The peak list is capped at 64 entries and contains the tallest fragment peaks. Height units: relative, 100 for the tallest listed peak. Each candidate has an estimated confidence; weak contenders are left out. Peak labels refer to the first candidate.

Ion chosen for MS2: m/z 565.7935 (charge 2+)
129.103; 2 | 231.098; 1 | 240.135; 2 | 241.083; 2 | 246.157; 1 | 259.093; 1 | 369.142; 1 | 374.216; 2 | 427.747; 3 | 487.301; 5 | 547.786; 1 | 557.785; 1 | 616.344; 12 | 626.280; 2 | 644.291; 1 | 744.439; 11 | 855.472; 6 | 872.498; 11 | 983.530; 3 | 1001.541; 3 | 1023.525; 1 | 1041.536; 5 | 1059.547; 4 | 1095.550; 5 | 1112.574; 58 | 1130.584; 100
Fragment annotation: 231.098 -> a2; 241.083 -> b2-H2O; 246.157 -> y2; 259.093 -> b2; 369.142 -> b3-H2O; 374.216 -> y3; 427.747 -> y7-H2O^2; 487.301 -> y4; 616.344 -> y5; 626.280 -> b5-H2O; 644.291 -> b5; 744.439 -> y6; 855.472 -> y7-NH3; 872.498 -> y7; 983.530 -> y8-H2O; 1001.541 -> y8; 1023.525 -> b8-H2O; 1041.536 -> b8; 1130.584 -> parent
Possible identities: {"EEQKELQRA": "99%"}
Calculated mass: 1129.5728 Da
Precursor error: -0.3 ppm
Matched intensity: 70%
Cleavages seen: 8 of 8
Protein: Nitric oxide synthase-interacting protein (NOSIP, Q9Y314)
Location: 97-105
Taxon: Homo sapiens

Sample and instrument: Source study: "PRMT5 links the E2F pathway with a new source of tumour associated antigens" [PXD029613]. Sample: Homo sapiens. Sample conditions: strain: HCT116; material: colon cancer cells. Proteolytic digestion was not part of the sample preparation. Data acquired on Orbitrap Fusion Lumos.